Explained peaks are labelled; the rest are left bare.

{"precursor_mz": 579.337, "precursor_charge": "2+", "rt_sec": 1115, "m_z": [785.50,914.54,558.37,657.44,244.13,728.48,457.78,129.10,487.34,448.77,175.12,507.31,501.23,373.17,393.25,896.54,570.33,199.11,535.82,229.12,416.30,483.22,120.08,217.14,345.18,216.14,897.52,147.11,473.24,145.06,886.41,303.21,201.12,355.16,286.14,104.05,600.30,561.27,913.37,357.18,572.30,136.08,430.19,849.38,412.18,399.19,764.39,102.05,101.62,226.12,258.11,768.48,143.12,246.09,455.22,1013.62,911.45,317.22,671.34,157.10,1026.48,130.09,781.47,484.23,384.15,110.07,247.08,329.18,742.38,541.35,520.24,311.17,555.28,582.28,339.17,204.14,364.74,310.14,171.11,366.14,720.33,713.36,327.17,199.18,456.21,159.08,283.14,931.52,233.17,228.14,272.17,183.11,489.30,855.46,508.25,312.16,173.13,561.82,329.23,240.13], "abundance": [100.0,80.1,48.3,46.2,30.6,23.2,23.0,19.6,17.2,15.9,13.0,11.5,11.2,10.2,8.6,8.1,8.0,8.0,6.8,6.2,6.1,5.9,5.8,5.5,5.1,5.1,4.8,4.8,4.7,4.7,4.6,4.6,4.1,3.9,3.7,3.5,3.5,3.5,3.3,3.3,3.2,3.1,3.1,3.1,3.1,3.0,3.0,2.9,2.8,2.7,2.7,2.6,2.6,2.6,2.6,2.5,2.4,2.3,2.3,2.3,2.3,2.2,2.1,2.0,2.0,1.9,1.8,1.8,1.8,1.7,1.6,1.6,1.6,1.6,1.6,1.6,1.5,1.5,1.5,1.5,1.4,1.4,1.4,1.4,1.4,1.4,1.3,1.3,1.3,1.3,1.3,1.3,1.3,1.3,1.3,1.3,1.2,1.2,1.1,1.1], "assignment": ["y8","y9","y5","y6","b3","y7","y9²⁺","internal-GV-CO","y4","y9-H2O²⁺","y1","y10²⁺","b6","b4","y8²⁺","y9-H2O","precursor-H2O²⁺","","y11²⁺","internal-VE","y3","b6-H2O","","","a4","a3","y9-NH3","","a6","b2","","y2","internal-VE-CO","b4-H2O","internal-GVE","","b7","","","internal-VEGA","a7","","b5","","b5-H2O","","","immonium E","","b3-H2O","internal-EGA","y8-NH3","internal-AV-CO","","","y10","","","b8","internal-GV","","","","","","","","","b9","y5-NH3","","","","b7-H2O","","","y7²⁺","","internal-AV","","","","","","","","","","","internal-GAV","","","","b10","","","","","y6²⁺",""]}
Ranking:
#1 SGVEGAVAALKR - confident
Mods: none | Chemical formula: C49H88N16O16 | Matched intensity: 84% | Cleavages seen: 11 of 11 | Source protein: Pyruvate oxidoreductase (Synthase) subunit beta (porB, Q6LX48) | Organism: Methanococcus maripaludis | Termini: one end was not made by the enzyme | Order not shown by the fragments: none

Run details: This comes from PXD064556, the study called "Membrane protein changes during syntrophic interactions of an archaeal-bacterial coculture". The study's record names Nitratidesulfovibrio vulgaris str. Hildenborough and Methanococcus maripaludis S2. Protease: trypsin. Tandem mass spectra were obtained on Orbitrap Exploris 480 by means of HCD fragmentation.